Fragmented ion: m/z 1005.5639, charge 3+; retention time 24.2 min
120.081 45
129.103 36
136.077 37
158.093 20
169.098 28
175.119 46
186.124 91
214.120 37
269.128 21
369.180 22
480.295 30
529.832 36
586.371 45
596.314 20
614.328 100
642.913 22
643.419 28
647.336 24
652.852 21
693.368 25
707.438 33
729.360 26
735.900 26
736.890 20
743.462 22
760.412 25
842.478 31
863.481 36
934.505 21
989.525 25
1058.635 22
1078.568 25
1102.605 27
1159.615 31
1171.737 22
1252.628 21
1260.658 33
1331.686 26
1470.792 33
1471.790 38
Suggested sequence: HILRPGTALVLLEAQAATGFIIDPVENR - 90%
PTMs: none
Formula: C136H224N38O39
Mass error: -0.5 ppm
Cleavages seen: 12 of 27
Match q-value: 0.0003
Taxon: Mus musculus
Neutral mass: 3013.670 Da
Stretches of unproven order: H1-L9, A14-A16, F20-I22, P24-N27
Fragment ions: 120.081 is immonium F, 158.093 is y(1)-NH3, 175.119 is y(1), 480.295 is b(9) 2+, 529.832 is b(10) 2+, 586.371 is b(11) 2+, 596.314 is y(5)-H2O, 614.328 is y(5), 642.913 is b(12) 2+, 643.419 is b(12) 2+ iso1, 693.368 is y(13)-NH3 2+, 707.438 is b(13) 2+, 729.360 is y(6), 1058.635 is b(10), 1102.605 is y(9), 1159.615 is y(10), 1171.737 is b(11), 1260.658 is y(11), 1331.686 is y(12)

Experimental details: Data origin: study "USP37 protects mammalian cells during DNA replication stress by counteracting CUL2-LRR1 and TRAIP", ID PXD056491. Derived from Mus musculus. Sample details: strain: mouse embryonic stem cells; material: cells; extract: IgG pull-down (TAP tag). Digest: trypsin. For these measurements the instrument was Q Exactive.